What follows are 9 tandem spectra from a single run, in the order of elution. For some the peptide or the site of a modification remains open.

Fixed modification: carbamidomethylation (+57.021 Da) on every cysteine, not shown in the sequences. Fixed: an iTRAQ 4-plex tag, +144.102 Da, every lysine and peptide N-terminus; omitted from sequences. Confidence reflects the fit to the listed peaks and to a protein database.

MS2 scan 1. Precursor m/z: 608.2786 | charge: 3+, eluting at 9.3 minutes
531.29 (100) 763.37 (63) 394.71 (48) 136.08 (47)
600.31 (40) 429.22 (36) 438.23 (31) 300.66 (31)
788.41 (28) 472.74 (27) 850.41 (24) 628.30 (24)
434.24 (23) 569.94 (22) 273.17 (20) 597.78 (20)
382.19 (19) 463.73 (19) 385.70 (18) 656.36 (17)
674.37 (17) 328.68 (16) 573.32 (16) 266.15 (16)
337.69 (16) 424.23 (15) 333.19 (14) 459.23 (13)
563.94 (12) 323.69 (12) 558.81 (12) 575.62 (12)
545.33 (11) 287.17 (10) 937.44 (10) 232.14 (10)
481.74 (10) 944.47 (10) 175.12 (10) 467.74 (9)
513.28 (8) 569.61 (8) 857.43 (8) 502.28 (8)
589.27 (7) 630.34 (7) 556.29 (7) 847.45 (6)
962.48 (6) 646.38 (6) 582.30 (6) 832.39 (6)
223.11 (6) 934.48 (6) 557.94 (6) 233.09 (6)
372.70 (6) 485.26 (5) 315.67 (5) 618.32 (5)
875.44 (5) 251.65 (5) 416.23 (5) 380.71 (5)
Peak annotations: 175.12 -> y1, 232.14 -> y2, 333.19 -> y3, 434.24 -> y4, 531.29 -> y5, 266.15 -> y5²⁺, 502.28 -> b3, 251.65 -> b3²⁺, 573.32 -> b4, 287.17 -> b4²⁺, 674.37 -> b5, 337.69 -> b5²⁺, 788.41 -> b6, 394.71 -> b6²⁺, 875.44 -> b7, 438.23 -> b7²⁺, 962.48 -> b8, 481.74 -> b8²⁺, 416.23 -> y4-H2O, 513.28 -> y5-H2O, 600.31 -> y6-H3PO4, 300.66 -> y6-H3PO4²⁺, 763.37 -> y7-H3PO4, 382.19 -> y7-H3PO4²⁺, 850.41 -> y8-H3PO4, 937.44 -> y9-H3PO4, 485.26 -> b3-NH3, 556.29 -> b4-NH3, 656.36 -> b5-H2O, 328.68 -> b5-H2O²⁺, 385.70 -> b6-H2O²⁺, 857.43 -> b7-H2O, 429.22 -> b7-H2O²⁺, 944.47 -> b8-H2O, 472.74 -> b8-H2O²⁺, 597.78 -> b10-H3PO4²⁺, 545.33 -> a4, 646.38 -> a5, 847.45 -> a7, 934.48 -> a8, 575.62 -> p-H3PO4³⁺, 136.08 -> Imm-Y
Call: RSNATNSSYS(+79.97)PTTGR (confidence 99%)
Modified residues: phosphorylation on S10
Chemical formula: C67[13C]3H116N24[15N]O30P
Residues whose order the peaks leave open: R1-N3, Y9-S10

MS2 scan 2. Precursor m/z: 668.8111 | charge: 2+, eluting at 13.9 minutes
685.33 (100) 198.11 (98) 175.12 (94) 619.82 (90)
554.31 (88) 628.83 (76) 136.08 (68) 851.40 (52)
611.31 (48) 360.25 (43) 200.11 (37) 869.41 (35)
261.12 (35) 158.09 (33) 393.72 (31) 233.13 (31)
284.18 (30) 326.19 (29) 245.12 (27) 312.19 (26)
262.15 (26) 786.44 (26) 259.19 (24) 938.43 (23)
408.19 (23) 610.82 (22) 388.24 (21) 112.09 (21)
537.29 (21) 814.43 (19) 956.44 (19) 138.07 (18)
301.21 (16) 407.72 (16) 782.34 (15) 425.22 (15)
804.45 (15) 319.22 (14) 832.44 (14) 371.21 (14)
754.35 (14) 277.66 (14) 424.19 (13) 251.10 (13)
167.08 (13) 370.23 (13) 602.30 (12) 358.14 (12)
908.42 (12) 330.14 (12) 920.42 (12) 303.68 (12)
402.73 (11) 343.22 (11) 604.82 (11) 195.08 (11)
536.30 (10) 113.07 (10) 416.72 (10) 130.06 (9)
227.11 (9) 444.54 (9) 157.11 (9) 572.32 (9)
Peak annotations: 175.12 -> y1, 262.15 -> y2, 425.22 -> y3, 685.33 -> y5, 301.21 -> b1, 388.24 -> b2, 157.11 -> y1-H2O, 158.09 -> y1-NH3, 245.12 -> y2-NH3, 408.19 -> y3-NH3, 754.35 -> y6-H3PO4, 851.40 -> y7-H3PO4, 938.43 -> y8-H3PO4, 370.23 -> b2-H2O, 371.21 -> b2-NH3, 554.31 -> b4-H3PO4, 277.66 -> b4-H3PO4²⁺, 326.19 -> b5-H3PO4²⁺, 814.43 -> b6-H3PO4, 407.72 -> b6-H3PO4²⁺, 360.25 -> a2, 619.82 -> p-H3PO4²⁺, 233.13 -> int. PY-CO, 251.10 -> int. YS, 261.12 -> int. PY, 424.19 -> int. PYY, 112.09 -> Imm-R-NH3, 136.08 -> Imm-Y
Call: RSPS(+79.97)PYYSR (confidence 80%); alternatively RS(+79.97)PSPYYSR (confidence 15%)

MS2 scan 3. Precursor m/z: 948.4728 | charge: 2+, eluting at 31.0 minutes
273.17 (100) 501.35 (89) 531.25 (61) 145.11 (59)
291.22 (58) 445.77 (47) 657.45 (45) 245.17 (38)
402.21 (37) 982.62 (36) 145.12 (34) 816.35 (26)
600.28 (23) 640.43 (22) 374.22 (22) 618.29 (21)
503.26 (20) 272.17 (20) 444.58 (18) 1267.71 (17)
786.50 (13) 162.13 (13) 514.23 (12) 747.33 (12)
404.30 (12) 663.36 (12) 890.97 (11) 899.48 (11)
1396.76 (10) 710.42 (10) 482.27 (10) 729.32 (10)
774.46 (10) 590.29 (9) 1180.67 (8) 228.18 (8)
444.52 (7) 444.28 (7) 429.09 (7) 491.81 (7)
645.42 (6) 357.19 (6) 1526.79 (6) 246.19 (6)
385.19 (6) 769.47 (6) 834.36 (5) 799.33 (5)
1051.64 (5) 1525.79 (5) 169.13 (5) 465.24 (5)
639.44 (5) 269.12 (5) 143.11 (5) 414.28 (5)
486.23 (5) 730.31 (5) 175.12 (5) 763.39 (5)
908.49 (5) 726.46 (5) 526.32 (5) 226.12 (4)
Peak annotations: 291.22 -> y1, 404.30 -> y2, 501.35 -> y3, 657.45 -> y4, 786.50 -> y5, 982.62 -> y7, 491.81 -> y7²⁺, 273.17 -> b1, 402.21 -> b2, 531.25 -> b3, 618.29 -> b4, 747.33 -> b5, 639.44 -> y4-H2O, 640.43 -> y4-NH3, 769.47 -> y5-NH3, 1051.64 -> y8-H3PO4, 526.32 -> y8-H3PO4²⁺, 1180.67 -> y9-H3PO4, 1267.71 -> y10-H3PO4, 1396.76 -> y11-H3PO4, 1525.79 -> y12-H3PO4, 385.19 -> b2-NH3, 514.23 -> b3-NH3, 600.28 -> b4-H2O, 729.32 -> b5-H2O, 816.35 -> b6-H3PO4, 245.17 -> a1, 374.22 -> a2, 503.26 -> a3, 590.29 -> a4, 899.48 -> p-H3PO4²⁺, 482.27 -> int. PVER, 145.11 -> tag ion, 730.31 -> b5-H2O 13C, 1526.79 -> y12-H3PO4 13C
Call: QEESES(+79.97)PVERPLK (confidence 99%)
Modified residues: phosphorylation on S6
Chemical formula: C72[13C]6H131N20[15N]2O30P
Residues whose order the peaks leave open: P7-V8

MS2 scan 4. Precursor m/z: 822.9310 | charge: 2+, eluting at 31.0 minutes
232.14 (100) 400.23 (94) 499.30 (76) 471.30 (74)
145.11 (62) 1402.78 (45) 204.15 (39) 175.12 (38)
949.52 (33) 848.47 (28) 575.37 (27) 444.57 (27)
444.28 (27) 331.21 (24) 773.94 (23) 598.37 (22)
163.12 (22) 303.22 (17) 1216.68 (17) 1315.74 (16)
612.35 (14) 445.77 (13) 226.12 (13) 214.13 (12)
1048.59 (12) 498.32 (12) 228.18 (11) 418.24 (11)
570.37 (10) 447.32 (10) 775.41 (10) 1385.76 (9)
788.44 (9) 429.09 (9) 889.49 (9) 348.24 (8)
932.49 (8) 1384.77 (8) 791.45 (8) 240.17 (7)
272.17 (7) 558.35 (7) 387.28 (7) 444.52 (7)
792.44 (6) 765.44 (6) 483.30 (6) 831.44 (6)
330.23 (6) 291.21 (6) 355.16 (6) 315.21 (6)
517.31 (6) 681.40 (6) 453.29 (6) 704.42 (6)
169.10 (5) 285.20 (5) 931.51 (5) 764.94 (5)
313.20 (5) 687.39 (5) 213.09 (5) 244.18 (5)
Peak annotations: 175.12 -> y1, 447.32 -> y2, 575.37 -> y3, 704.42 -> y4, 791.45 -> y5, 848.47 -> y6, 949.52 -> y7, 1048.59 -> y8, 232.14 -> b1, 331.21 -> b2, 558.35 -> y3-NH3, 687.39 -> y4-NH3, 831.44 -> y6-NH3, 931.51 -> y7-H2O, 932.49 -> y7-NH3, 1216.68 -> y10-H3PO4, 1315.74 -> y11-H3PO4, 313.20 -> b2-H2O, 400.23 -> b3-H3PO4, 499.30 -> b4-H3PO4, 598.37 -> b5-H3PO4, 204.15 -> a1, 303.22 -> a2, 773.94 -> p-H3PO4²⁺, 145.11 -> tag ion, 792.44 -> y5 13C
Call: SVS(+79.97)VVTGSEQKR (confidence 99%)
Modified residues: phosphorylation on S3
Chemical formula: C60[13C]6H118N19[15N]2O25P
Residues whose order the peaks leave open: S3-V4

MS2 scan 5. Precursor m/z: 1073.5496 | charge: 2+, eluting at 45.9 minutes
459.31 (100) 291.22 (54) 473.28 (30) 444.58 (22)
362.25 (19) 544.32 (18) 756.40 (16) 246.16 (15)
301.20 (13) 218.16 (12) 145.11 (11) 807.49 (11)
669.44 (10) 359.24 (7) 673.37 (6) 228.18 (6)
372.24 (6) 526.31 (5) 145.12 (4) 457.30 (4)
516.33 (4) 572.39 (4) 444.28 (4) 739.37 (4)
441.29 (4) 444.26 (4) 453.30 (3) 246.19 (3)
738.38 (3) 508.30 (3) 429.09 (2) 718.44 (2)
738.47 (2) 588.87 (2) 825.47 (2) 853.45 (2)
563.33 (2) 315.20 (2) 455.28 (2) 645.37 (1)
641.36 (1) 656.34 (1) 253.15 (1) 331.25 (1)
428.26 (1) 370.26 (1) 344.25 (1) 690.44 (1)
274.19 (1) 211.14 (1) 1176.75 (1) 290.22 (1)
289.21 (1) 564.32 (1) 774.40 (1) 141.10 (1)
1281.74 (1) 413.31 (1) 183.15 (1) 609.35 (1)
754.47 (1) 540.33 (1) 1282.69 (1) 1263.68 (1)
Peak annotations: 291.22 -> y1, 362.25 -> y2, 459.31 -> y3, 572.39 -> y4, 669.44 -> y5, 246.16 -> b1, 359.24 -> b2, 473.28 -> b3, 544.32 -> b4, 673.37 -> b5, 274.19 -> y1-NH3, 344.25 -> y2-H2O, 441.29 -> y3-H2O, 738.47 -> y6-H3PO4, 455.28 -> b3-H2O, 526.31 -> b4-H2O, 656.34 -> b5-NH3, 756.40 -> b6-H3PO4, 853.45 -> b7-H3PO4, 563.33 -> b8-H3PO4²⁺, 218.16 -> a1, 331.25 -> a2, 516.33 -> a4, 645.37 -> a5, 183.15 -> int. PL-CO, 211.14 -> int. PL, 370.26 -> int. PK, 145.11 -> tag ion
Call: TLNAET(+79.97)PKSS(+79.97)PLPAK (confidence 80%); alternatively TLNAET(+79.97)PKS(+79.97)SPLPAK (confidence 10%)

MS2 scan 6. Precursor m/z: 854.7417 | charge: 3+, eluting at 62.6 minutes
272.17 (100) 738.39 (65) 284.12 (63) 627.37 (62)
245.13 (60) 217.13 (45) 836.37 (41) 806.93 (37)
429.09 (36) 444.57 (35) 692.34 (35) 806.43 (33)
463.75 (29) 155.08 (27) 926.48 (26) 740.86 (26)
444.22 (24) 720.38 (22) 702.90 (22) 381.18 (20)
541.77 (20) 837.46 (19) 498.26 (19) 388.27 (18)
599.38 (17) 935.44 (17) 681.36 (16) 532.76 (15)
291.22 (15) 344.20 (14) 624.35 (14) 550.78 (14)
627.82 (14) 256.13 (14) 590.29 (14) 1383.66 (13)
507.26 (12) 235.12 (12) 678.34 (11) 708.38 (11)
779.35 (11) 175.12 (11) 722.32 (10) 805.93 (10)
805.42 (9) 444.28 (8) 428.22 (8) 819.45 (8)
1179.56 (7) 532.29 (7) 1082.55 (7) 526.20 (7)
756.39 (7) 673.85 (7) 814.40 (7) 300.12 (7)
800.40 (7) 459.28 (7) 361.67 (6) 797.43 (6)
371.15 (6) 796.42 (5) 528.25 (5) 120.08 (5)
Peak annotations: 175.12 -> y1, 272.17 -> y2, 526.20 -> y4, 722.32 -> y6, 361.67 -> y6²⁺, 779.35 -> y7, 836.37 -> y8, 935.44 -> y9, 1179.56 -> y11, 590.29 -> y11²⁺, 459.28 -> b3, 627.37 -> b5, 926.48 -> b8, 463.75 -> b8²⁺, 507.26 -> b9²⁺, 550.78 -> b10²⁺, 627.82 -> b12²⁺, 1383.66 -> b13, 692.34 -> b13²⁺, 740.86 -> b14²⁺, 814.40 -> b15²⁺, 428.22 -> y4-H3PO4, 624.35 -> y6-H3PO4, 681.36 -> y7-H3PO4, 738.39 -> y8-H3PO4, 837.46 -> y9-H3PO4, 498.26 -> b9-H2O²⁺, 599.38 -> a5, 155.08 -> int. PG, 217.13 -> int. PF-CO, 245.13 -> int. PF, 256.13 -> int. ASP, 284.12 -> int. PGE, 300.12 -> int. PSD, 344.20 -> int. PFV, 371.15 -> int. APSD, 381.18 -> int. PGEP, 528.25 -> int. PGEPF, 120.08 -> Imm-F
Call: RASPAPSDSSPGEPFVGGPVSS(+79.97)PR (confidence 85%); alternatively RASPAPSDSSPGEPFVGGPVS(+79.97)SPR (confidence 15%)
Modified residues: phosphorylation on S22
Chemical formula: C104[13C]3H169N31[15N]O39P
Residues whose order the peaks leave open: R1-S3, P4-A5, P6-D8, P11-G12, P19-V20, S21-S22

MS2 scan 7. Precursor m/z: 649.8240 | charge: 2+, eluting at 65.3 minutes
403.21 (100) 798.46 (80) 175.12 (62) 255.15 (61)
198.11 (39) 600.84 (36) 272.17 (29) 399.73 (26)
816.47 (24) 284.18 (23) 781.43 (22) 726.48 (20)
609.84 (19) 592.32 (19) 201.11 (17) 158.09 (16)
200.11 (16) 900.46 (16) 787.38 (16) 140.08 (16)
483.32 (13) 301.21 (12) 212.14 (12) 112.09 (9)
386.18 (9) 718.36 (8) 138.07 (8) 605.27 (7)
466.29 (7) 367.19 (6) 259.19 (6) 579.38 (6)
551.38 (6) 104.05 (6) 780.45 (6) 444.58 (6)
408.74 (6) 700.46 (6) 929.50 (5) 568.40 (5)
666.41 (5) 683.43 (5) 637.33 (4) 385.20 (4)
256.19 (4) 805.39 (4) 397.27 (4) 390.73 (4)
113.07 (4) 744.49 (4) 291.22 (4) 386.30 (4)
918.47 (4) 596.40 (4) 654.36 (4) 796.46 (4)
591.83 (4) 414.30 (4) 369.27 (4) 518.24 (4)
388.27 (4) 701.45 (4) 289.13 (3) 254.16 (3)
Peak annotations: 175.12 -> y1, 272.17 -> y2, 403.21 -> y3, 518.24 -> y4, 605.27 -> y5, 718.36 -> y6, 301.21 -> b1, 414.30 -> b2, 158.09 -> y1-NH3, 254.16 -> y2-H2O, 255.15 -> y2-NH3, 385.20 -> y3-H2O, 386.18 -> y3-NH3, 787.38 -> y7-H3PO4, 900.46 -> y8-H3PO4, 397.27 -> b2-NH3, 483.32 -> b3-H3PO4, 596.40 -> b4-H3PO4, 683.43 -> b5-H3PO4, 798.46 -> b6-H3PO4, 399.73 -> b6-H3PO4²⁺, 929.50 -> b7-H3PO4, 386.30 -> a2, 600.84 -> p-H3PO4²⁺, 104.05 -> Imm-M, 112.09 -> Imm-R-NH3
Call: RIS(+79.97)LSDMPR (confidence 98%)
Modified residues: phosphorylation on S3
Chemical formula: C48[13C]3H92N16[15N]O18PS
Residues whose order the peaks leave open: none

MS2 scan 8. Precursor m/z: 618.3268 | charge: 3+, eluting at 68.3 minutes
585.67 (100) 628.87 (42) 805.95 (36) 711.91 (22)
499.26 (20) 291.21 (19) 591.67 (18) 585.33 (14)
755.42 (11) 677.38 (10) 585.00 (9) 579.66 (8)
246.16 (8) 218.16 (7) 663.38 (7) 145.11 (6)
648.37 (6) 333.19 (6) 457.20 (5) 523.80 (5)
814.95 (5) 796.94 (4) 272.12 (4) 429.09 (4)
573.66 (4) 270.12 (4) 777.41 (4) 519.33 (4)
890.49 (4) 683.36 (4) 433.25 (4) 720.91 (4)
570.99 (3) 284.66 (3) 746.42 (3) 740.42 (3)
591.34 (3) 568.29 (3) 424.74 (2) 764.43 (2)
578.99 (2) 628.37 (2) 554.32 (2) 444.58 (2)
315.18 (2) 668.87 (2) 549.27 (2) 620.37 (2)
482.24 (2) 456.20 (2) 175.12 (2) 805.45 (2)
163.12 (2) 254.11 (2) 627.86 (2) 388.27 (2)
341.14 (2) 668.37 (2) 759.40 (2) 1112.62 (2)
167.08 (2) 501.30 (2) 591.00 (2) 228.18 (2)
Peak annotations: 291.21 -> y1, 519.33 -> y3, 648.37 -> y4, 777.41 -> y5, 890.49 -> y6, 523.80 -> y7²⁺, 628.87 -> y9²⁺, 246.16 -> b1, 333.19 -> b2, 482.24 -> b7²⁺, 759.40 -> y5-H2O, 663.38 -> y10-H3PO4²⁺, 711.91 -> y11-H3PO4²⁺, 755.42 -> y12-H3PO4²⁺, 315.18 -> b2-H2O, 499.26 -> b4-H3PO4, 433.25 -> b7-H3PO4²⁺, 554.32 -> b9-H3PO4²⁺, 683.36 -> b11-H3PO4²⁺, 218.16 -> a1, 585.67 -> p-H3PO4³⁺, 145.11 -> tag ion
Call: TSPS(+79.97)PIRIEEEVK (confidence 99%)
Modified residues: phosphorylation on S4
Chemical formula: C72[13C]6H134N19[15N]2O28P
Residues whose order the peaks leave open: P3-S4, P5-I6, E11-V12

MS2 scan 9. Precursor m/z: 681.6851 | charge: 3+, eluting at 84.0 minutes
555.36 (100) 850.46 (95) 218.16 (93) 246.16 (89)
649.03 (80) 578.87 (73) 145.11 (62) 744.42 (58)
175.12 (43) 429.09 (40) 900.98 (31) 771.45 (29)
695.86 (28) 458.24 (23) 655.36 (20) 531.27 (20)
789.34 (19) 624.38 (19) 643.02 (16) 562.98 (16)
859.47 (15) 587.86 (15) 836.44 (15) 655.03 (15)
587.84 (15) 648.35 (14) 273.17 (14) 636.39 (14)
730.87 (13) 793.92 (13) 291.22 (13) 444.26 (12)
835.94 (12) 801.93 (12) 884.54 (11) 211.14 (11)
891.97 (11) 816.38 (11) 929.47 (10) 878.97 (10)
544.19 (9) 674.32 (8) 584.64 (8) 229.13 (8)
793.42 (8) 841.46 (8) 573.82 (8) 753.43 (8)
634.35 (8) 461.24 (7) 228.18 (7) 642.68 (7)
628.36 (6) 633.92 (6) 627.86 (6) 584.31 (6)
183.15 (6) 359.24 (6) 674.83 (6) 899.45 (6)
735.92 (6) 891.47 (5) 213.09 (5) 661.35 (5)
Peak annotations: 175.12 -> y1, 359.24 -> y3, 555.36 -> y5, 627.86 -> y9²⁺, 793.42 -> y12²⁺, 246.16 -> b1, 458.24 -> b3, 789.34 -> b6, 531.27 -> b7²⁺, 661.35 -> b9²⁺, 899.45 -> b13²⁺, 229.13 -> y2-NH3, 624.38 -> y6-H3PO4, 771.45 -> y7-H3PO4, 884.54 -> y8-H3PO4, 578.87 -> y9-H3PO4²⁺, 636.39 -> y10-H3PO4²⁺, 744.42 -> y12-H3PO4²⁺, 801.93 -> y13-H3PO4²⁺, 695.86 -> b10-H3PO4²⁺, 793.92 -> b12-H3PO4²⁺, 850.46 -> b13-H3PO4²⁺, 218.16 -> a1, 649.03 -> p-H3PO4³⁺, 213.09 -> int. PD, 544.19 -> int. PDSED, 816.38 -> int. PDSEDK, 145.11 -> tag ion, 628.36 -> y9²⁺ 13C
Call: TPDSEDKLFS(+79.97)PVIAR (confidence 99%)
Modified residues: phosphorylation on S10
Chemical formula: C82[13C]6H144N21[15N]2O30P
Residues whose order the peaks leave open: P2-D3, S4-D6, L8-F9, P11-V12

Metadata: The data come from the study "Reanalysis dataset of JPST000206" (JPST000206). Source organism: Homo sapiens. Quantitative phosphoproteomics comparing a metastatic clone of the colorectal cancer cell line HCT116 with its non-metastatic parent clone. The sample: strain: HCT116; material: cells; extract: IMAC phosphopeptide enrichment; itraq mix: metastatic clone (116, 117) and non-metastatic parent clone (114, 115). The digesting enzyme was trypsin. Instrument for these spectra: LTQ Orbitrap Velos.